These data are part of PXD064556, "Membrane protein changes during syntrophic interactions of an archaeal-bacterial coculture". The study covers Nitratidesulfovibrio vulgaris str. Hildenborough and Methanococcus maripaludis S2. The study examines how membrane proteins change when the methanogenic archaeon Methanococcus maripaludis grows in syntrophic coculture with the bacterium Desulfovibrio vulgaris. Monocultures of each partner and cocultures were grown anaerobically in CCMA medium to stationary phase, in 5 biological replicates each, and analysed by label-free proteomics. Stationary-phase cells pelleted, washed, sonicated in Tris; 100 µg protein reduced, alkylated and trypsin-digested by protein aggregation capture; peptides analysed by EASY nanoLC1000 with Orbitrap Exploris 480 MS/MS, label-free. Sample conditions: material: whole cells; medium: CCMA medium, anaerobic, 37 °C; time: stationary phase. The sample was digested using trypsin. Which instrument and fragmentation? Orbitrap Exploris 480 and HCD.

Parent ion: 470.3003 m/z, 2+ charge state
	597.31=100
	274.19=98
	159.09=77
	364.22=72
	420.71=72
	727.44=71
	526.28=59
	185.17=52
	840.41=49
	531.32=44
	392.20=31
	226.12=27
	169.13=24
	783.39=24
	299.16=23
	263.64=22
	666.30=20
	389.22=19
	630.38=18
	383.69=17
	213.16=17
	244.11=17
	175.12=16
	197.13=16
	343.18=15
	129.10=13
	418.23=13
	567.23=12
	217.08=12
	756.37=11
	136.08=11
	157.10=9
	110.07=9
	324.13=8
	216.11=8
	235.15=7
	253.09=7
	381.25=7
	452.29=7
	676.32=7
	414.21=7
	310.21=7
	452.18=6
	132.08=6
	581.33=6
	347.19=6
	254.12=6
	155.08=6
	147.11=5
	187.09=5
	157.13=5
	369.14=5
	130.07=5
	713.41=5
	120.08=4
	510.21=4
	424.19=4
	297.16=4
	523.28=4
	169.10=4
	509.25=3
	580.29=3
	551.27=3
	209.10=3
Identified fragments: {"129.10": "y1-H2O", "147.11": "y1", "185.17": "a2", "213.16": "b2", "310.21": "b3", "347.19": "y3", "364.22": "y7(2+)", "381.25": "internal-PVLA", "418.23": "y4", "452.29": "internal-PVLAA", "531.32": "y5", "581.33": "internal-PVLAAE", "630.38": "y6", "727.44": "y7"}
Potential peptides:
  VLPVLAAEK, 99%
PTMs: none | Elemental formula: C44H78N10O12 | Monoisotopic mass: 938.5801 Da | Error: +6.4 ppm | Intensity explained: 27% | Backbone bonds with an ion: 6 of 8 | Protein match: Heterodisulfide reductase, iron-sulfur-binding subunit, putative (DVU_0849, Q72DT0) | Taxon: Nitratidesulfovibrio vulgaris | Measured neutral mass: 938.586 Da | Residues the ladder does not order: V1-L2, A7-E8